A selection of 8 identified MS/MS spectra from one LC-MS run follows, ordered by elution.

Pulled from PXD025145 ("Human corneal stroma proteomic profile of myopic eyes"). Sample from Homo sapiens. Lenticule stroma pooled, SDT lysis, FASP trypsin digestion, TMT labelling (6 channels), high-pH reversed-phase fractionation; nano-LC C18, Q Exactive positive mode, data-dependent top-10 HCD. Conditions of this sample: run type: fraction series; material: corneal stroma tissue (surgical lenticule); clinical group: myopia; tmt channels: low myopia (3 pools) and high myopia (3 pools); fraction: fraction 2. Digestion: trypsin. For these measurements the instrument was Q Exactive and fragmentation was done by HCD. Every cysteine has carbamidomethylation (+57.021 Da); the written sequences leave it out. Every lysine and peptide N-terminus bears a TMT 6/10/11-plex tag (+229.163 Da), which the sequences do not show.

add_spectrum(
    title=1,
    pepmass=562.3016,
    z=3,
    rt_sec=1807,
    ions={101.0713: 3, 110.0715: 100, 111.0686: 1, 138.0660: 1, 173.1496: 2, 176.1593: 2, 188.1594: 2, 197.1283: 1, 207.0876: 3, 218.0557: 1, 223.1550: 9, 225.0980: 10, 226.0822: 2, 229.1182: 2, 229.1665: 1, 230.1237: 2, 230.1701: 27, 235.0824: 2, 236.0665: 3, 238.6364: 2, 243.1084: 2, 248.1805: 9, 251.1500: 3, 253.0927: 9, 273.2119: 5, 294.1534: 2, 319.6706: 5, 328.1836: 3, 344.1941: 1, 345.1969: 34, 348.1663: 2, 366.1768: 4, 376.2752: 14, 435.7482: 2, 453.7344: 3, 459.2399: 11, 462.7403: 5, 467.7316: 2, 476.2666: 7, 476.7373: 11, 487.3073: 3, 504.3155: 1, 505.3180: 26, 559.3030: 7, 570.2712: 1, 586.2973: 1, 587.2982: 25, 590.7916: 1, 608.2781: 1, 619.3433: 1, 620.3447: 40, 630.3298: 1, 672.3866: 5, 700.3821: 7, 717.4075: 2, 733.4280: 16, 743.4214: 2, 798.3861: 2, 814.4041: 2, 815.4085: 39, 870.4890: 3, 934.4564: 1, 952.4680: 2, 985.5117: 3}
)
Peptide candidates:
* N(deam)NQIDHIDEK, probability 98%
Modifications: deamidation on N1
Calculated mass: 1683.8834 Da
Error: -0.2 ppm
Species: Homo sapiens
Residues whose order the peaks leave open: none
Peaks accounted for:
  110.0715 imm(H)
  620.3447 y3
  815.4085 b5
  345.1969 b1
  230.1701 tag ion
  505.3180 y2
  587.2982 b3
  733.4280 y4
  376.2752 y1
  459.2399 b2
  476.7373 b6 2+
  225.0980 DH-CO internal
  223.1550 HI-CO internal
  253.0927 DH internal
  700.3821 b4
  559.3030 a3
  672.3866 a4
  366.1768 IDH internal
  487.3073 y2-H2O
  251.1500 HI internal
  870.4890 y5
  985.5117 y6
  101.0713 imm(Q)
  798.3861 b5-NH3
  243.1084 NQ internal
  229.1182 ID internal
  435.7482 y5 2+
  952.4680 b6
  467.7316 b6-H2O 2+
  570.2712 b3-NH3
  590.7916 b8 2+
  934.4564 b6-H2O

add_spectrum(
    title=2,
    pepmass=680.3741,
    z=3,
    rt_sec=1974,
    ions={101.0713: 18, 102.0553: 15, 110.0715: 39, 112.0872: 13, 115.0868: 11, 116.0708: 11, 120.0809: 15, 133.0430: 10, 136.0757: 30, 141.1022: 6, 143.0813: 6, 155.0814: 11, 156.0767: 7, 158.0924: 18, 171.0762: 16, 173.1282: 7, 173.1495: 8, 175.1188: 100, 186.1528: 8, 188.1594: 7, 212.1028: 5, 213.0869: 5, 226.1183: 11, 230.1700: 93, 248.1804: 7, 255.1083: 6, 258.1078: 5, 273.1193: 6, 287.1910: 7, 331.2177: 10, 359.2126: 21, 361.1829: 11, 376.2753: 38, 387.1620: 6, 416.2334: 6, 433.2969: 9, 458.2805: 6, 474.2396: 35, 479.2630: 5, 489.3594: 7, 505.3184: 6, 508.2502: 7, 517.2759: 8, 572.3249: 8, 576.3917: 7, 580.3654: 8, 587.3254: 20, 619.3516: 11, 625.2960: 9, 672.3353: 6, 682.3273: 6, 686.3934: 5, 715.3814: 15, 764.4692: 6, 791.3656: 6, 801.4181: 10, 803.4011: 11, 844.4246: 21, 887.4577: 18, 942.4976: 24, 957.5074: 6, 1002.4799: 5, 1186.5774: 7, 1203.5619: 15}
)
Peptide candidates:
* EVEVDRSETSTSLK with an M+1 precursor, probability 99%
Modifications: only the fixed ones
Calculated mass: 2037.0996 Da
Species: Homo sapiens
Residues whose order the peaks leave open: S7-T9, S10-T11
Peaks accounted for:
  230.1700 tag ion
  376.2753 y1
  359.2126 b1
  587.3254 b3
  102.0553 imm(E)
  112.0872 imm(R-NH3)
  619.3516 y9 2+
  331.2177 a1
  801.4181 b5
  576.3917 y3
  489.3594 y2
  764.4692 y5
  672.3353 b10-H2O 2+
  458.2805 b2
  686.3934 b4
  479.2630 b6 2+

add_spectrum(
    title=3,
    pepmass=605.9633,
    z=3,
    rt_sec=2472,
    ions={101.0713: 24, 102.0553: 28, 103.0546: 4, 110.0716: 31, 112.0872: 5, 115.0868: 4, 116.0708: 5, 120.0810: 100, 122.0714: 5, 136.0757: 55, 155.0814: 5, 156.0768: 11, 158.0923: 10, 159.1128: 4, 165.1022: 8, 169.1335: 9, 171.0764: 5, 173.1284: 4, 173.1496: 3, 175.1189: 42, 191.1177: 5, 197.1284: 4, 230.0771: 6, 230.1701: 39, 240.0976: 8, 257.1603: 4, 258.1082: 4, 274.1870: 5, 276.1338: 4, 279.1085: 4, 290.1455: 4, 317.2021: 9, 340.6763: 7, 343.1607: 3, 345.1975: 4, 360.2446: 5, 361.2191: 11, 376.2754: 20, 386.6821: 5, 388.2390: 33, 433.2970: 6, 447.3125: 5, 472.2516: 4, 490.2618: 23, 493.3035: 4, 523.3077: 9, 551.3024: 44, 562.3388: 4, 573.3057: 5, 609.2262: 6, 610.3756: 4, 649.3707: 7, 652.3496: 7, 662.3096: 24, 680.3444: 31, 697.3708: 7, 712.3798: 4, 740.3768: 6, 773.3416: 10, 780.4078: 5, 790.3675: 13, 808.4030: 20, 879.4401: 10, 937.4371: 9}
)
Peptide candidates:
* SAYEQAFQGDESVR, probability 99%
Modifications: only the fixed ones
Calculated mass: 1814.8638 Da
Error: +2.4 ppm
Species: Homo sapiens
Residues whose order the peaks leave open: G9-D10
Peaks accounted for:
  120.0810 imm(F)
  136.0757 imm(Y)
  551.3024 b3
  175.1189 y1
  230.1701 tag ion
  388.2390 b2
  680.3444 b4
  102.0553 imm(E)
  662.3096 y6
  101.0713 imm(Q)
  490.2618 y4
  808.4030 b5
  790.3675 y7
  361.2191 y3
  773.3416 y7-NH3
  879.4401 b6
  158.0923 y1-NH3
  317.2021 b1
  937.4371 y8
  523.3077 a3
  240.0976 EQ-H2O internal
  652.3496 a4
  360.2446 a2
  386.6821 y7-H2O 2+
  780.4078 a5
  112.0872 imm(R-NH3)
  274.1870 y2
  276.1338 FQ internal
  258.1082 EQ internal
  472.2516 y4-H2O
  257.1603 y2-NH3

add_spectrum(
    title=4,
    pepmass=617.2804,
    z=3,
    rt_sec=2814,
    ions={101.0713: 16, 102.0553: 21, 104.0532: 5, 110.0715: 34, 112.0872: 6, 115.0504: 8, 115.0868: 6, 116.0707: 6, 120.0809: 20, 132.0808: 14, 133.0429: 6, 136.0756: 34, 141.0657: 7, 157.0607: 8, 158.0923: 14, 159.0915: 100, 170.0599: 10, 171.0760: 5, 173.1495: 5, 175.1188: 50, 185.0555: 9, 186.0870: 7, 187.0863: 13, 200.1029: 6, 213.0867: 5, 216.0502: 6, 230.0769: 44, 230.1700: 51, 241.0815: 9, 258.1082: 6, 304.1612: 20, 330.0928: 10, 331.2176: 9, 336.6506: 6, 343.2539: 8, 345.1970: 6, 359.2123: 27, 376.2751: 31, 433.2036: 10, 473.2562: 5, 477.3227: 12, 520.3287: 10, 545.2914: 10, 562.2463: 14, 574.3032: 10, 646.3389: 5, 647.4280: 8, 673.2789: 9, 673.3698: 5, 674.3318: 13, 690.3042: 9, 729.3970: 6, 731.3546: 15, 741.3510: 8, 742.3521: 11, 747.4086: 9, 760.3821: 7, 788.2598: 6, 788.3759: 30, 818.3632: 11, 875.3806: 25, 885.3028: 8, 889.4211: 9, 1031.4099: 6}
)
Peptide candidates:
* EWEGGWGGAQEEER with an M+1 precursor, probability 90%
Modifications: only the fixed ones
Calculated mass: 1847.8277 Da
Species: Homo sapiens
Residues whose order the peaks leave open: G8-A9
Peaks accounted for:
  159.0915 imm(W)
  230.1700 tag ion
  175.1188 y1
  788.3759 b5
  359.2123 b1
  875.3806 y8
  102.0553 imm(E)
  304.1612 y2
  101.0713 imm(Q)
  731.3546 b4
  158.0923 y1-NH3
  562.2463 y4
  674.3318 b3
  818.3632 y7
  433.2036 y3
  545.2914 b2
  673.2789 y5-NH3
  690.3042 y5
  331.2176 a1
  115.0504 GG internal
  186.0870 GGA internal
  760.3821 a5
  112.0872 imm(R-NH3)
  258.1082 QE internal
  336.6506 y5-H2O 2+
  200.1029 AQ internal
  646.3389 a3

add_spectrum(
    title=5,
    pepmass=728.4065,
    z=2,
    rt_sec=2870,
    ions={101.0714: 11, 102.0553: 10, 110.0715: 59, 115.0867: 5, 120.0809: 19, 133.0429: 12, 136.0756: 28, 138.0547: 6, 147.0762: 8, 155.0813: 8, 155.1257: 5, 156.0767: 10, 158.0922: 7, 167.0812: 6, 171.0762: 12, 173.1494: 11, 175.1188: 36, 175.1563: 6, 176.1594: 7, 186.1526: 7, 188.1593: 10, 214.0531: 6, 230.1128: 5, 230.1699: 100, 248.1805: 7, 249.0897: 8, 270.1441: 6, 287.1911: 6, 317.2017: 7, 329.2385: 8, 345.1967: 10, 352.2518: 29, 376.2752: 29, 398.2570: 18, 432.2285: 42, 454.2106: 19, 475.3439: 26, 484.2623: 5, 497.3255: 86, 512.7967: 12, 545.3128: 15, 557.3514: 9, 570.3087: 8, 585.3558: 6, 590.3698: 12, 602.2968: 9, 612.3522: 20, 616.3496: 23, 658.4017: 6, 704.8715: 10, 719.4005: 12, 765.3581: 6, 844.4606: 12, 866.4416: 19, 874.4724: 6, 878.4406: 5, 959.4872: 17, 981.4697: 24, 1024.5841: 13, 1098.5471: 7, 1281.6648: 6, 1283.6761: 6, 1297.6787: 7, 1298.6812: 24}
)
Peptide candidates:
* SDIAIDDVK with a sodium ion in place of a proton (+21.982 Da) (unlocalised), probability 90%
Species: Homo sapiens
Peaks accounted for:
  230.1699 tag ion
  432.2285 b2
  376.2752 y1
  475.3439 y2
  981.4697 b7
  616.3496 b4
  612.3522 y3
  545.3128 b3
  1024.5841 y7
  844.4606 b6
  512.7967 y7 2+
  719.4005 p-H2O 2+
  570.3087 y8 2+
  317.2017 b1

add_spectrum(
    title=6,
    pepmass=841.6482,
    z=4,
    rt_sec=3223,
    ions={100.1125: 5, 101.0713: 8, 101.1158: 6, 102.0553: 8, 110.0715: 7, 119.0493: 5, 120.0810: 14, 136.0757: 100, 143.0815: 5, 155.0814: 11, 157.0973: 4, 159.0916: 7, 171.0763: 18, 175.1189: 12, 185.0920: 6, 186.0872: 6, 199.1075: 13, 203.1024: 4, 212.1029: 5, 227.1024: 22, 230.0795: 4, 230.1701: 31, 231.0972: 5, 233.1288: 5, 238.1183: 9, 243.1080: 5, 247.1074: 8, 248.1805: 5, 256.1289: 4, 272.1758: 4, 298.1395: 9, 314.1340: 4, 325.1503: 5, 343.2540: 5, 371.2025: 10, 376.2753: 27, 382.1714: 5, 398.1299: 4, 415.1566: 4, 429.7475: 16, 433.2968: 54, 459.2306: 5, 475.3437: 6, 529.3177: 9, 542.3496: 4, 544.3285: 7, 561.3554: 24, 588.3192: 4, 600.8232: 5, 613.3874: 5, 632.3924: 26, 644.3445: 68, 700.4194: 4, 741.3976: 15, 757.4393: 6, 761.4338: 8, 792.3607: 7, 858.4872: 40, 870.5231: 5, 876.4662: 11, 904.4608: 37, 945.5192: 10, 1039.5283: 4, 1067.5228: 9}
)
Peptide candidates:
* LGEDPYYTEN(deam)GGGQGYSSGPGTSPEAQGK with an M+1 precursor, probability 90%
Modifications: deamidation on N10
Calculated mass: 3361.5628 Da
Species: Homo sapiens
Residues whose order the peaks leave open: G2-E3, T8-G19, P20-T22
Peaks accounted for:
  136.0757 imm(Y)
  644.3445 b4
  433.2968 y2
  858.4872 y6
  904.4608 b6
  230.1701 tag ion
  376.2753 y1
  632.3924 y4
  561.3554 y3
  227.1024 PE internal
  429.7475 y6 2+
  741.3976 b5
  199.1075 PE-CO internal
  876.4662 a6
  155.0814 GP internal
  945.5192 y7
  238.1183 PGT-H2O internal
  298.1395 PEA internal
  1067.5228 b7
  529.3177 b3
  102.0553 imm(E)
  101.0713 imm(Q)
  761.4338 y5
  544.3285 y3-NH3
  185.0920 SP internal
  186.0872 GQ internal
  231.0972 TE internal
  343.2540 b1
  600.8232 y10 2+
  243.1080 GGQ internal
  212.1029 GPG internal
  314.1340 SPE internal
  203.1024 TE-CO internal
  1039.5283 a7
  256.1289 PGT internal
  157.0973 SP-CO internal

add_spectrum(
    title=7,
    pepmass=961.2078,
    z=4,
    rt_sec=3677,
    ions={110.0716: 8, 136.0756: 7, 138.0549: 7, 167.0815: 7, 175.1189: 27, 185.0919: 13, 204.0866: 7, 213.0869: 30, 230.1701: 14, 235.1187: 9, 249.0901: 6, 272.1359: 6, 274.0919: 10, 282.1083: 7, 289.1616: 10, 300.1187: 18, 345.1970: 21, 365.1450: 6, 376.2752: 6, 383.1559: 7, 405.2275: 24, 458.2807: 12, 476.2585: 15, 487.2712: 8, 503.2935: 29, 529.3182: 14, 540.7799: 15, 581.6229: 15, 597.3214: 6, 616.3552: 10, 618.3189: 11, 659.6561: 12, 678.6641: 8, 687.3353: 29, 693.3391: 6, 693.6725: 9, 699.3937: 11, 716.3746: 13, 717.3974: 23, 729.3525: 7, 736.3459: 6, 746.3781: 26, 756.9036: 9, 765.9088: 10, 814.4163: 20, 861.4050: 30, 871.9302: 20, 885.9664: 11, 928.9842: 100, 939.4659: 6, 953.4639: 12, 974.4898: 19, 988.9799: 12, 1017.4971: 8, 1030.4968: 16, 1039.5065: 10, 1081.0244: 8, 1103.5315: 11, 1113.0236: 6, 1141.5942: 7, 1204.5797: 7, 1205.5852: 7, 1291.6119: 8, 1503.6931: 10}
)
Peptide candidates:
* DIASTPHELYRN(deam)DYATM(ox)LPDSTEIDQDTINR with an M+1 precursor, probability 90%
Modifications: deamidation on N12 and oxidation on M17
Calculated mass: 3839.7999 Da
Species: Homo sapiens
Residues whose order the peaks leave open: P6-H7, Y10-R11, P19-D20, T28-I29
Peaks accounted for:
  213.0869 PD internal
  861.4050 y7
  503.2935 y4
  175.1189 y1
  746.3781 y6
  717.3974 b5
  345.1970 b1
  814.4163 b12 2+
  871.9302 b13 2+
  974.4898 y8
  300.1187 PDS internal
  1030.4968 b16-H2O 2+
  540.7799 b8 2+
  581.6229 b13 3+
  476.2585 b7 2+
  230.1701 tag ion
  529.3182 b3
  185.0919 PD-CO internal
  458.2807 b2
  659.6561 b15 3+
  953.4639 b14 2+
  988.9799 b15 2+
  1103.5315 y9
  699.3937 b5-H2O
  618.3189 y5
  289.1616 y2
  1039.5065 b16 2+
  1503.6931 y13
  616.3552 b4
  756.9036 b11 2+
  693.6725 b16 3+ isotope
  235.1187 PH internal
  110.0716 imm(H)
  1291.6119 y11
  1205.5852 y10 isotope
  136.0756 imm(Y)
  282.1083 PDS-H2O internal
  1204.5797 y10
  729.3525 y6-NH3
  272.1359 y2-NH3
  1113.0236 b17 2+
  249.0901 TM(ox) internal
  693.3391 b16 3+
  597.3214 b9 2+

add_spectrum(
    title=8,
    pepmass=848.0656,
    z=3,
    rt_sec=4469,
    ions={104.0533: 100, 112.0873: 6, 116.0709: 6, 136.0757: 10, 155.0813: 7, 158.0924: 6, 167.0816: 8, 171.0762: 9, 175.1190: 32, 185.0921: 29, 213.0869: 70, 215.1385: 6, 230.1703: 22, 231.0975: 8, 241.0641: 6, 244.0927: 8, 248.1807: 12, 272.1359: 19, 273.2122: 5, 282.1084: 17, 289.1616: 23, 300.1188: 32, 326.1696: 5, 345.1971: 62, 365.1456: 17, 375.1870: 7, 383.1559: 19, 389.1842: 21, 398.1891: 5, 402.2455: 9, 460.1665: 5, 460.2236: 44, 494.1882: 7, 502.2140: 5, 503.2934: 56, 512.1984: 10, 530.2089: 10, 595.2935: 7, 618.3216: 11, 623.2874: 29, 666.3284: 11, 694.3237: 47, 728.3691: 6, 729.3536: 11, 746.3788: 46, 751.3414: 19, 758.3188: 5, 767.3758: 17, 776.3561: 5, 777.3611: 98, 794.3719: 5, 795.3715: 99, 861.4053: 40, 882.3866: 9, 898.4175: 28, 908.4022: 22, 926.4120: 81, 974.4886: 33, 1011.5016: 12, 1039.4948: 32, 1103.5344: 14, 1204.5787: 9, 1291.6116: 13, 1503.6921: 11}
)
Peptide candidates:
* N(deam)DYATMLPDSTEIDQDTINR, probability 99%
Modifications: deamidation on N1
Calculated mass: 2541.1744 Da
Error: +0.2 ppm
Species: Homo sapiens
Residues whose order the peaks leave open: P8-D9
Peaks accounted for:
  104.0533 imm(M)
  795.3715 b5
  777.3611 b5-H2O
  926.4120 b6
  213.0869 PD internal
  345.1971 b1
  503.2934 y4
  694.3237 b4
  746.3788 y6
  460.2236 b2
  861.4053 y7
  974.4886 y8
  300.1188 PDS internal
  175.1190 y1
  1039.4948 b7
  185.0921 PD-CO internal
  623.2874 b3
  898.4175 a6
  289.1616 y2
  908.4022 b6-H2O
  230.1703 tag ion
  272.1359 y2-NH3
  767.3758 a5
  282.1084 PDS-H2O internal
  1103.5344 y9
  1291.6116 y11
  1011.5016 a7
  618.3216 y5
  666.3284 a4
  1503.6921 y13
  729.3536 y6-NH3
  136.0757 imm(Y)
  530.2089 PDSTE internal
  402.2455 y3
  1204.5787 y10
  244.0927 DQ internal
  231.0975 TE internal
  595.2935 a3
  728.3691 y6-H2O
  215.1385 TI internal
  158.0924 y1-NH3
  112.0873 imm(R-NH3)
  326.1696 LPD internal
  460.1665 DQDT internal